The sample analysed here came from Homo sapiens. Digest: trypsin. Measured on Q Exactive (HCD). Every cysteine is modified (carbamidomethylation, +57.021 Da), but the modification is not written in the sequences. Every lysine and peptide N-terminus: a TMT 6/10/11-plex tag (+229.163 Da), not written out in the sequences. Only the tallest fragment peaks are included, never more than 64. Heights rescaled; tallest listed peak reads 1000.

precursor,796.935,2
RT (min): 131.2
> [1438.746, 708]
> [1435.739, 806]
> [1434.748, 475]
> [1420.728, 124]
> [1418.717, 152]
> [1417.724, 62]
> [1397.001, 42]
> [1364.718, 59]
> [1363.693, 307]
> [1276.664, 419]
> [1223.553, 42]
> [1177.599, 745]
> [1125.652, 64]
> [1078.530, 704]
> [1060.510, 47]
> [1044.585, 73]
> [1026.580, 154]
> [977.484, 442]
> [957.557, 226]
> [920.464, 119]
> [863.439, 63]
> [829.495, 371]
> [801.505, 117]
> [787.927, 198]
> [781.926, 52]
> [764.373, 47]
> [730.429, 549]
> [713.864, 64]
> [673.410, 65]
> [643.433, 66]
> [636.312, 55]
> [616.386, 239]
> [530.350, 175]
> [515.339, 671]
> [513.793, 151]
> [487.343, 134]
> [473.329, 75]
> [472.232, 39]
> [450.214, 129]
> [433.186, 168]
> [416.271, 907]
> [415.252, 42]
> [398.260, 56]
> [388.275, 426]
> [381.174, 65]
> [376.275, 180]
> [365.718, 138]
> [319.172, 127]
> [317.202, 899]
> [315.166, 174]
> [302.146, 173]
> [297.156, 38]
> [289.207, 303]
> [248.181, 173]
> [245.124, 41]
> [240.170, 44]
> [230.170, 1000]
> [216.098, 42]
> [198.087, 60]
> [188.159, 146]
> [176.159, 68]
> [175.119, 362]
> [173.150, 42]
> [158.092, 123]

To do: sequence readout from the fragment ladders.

The precursor sits at m/z 796.935 with charge 2+, so the neutral mass is 1591.855 Da.

From a start of water plus a proton (19.018), the y ions read from the C-terminal end:
y1 175.119: +156.101 = R
y3 319.172: +144.053 = perhaps G + S (order unknown)
y4 450.214: +131.042 = M
y? 636.312: +186.098 = perhaps W, or S + V (order unknown)
y? 764.373: +128.061 = Q
y? 863.439: +99.066 = V
y? 920.464: +57.025 = G
y? 977.484: +57.020 = G
y? 1078.530: +101.046 = T
y? 1177.599: +99.069 = V
y? 1276.664: +99.065 = V
Delta mass, final y ion to intact peptide (MH+): 316.20 = S with the terminal +229.16

Here is the b series, read from the N-terminus and starting from a proton (1.007):
b1 317.202: +316.195 = S with the terminal +229.16
b2 416.271: +99.069 = V
b3 515.339: +99.068 = V
b4 616.386: +101.047 = T
b5 673.410: +57.024 = G
b6 730.429: +57.019 = G
b7 829.495: +99.066 = V
b8 957.557: +128.062 = Q
b9 1044.585: +87.028 = S

Given the precursor mass, the b ion at 1044.585 and the y ion at 450.214 break bonds that are 99.07 apart: V

What the steps support is SVVTGGVQSVM(144.053 Da)R; they leave the rest open.

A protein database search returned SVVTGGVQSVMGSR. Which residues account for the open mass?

GS weighs 144.053, for the gap of 144.053.
The whole peptide comes to 1591.855 Da, against 1591.855 measured.

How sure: high, 99%
What each peak is: 158.092 [y1-NH3]; 175.119 [y1]; 198.087 [int QS-H2O]; 216.098 [int QS]; 230.170 [tag ion]; 245.124 [y2-NH3]; 289.207 [a1]; 297.156 [int VQS-H2O]; 302.146 [y3-NH3]; 315.166 [int VQS]; 317.202 [b1]; 319.172 [y3]; 388.275 [a2]; 398.260 [b2-H2O]; 416.271 [b2]; 433.186 [y4-NH3]; 450.214 [y4]; 487.343 [a3]; 515.339 [b3]; 616.386 [b4]; 636.312 [y6]; 673.410 [b5]; 730.429 [b6]; 764.373 [y7]; 787.927 [precursor-H2O++]; 801.505 [a7]; 829.495 [b7]; 863.439 [y8]; 920.464 [y9]; 957.557 [b8]; 977.484 [y10]; 1026.580 [b9-H2O]; 1044.585 [b9]; 1078.530 [y11]; 1125.652 [b10-H2O]; 1177.599 [y12]; 1276.664 [y13]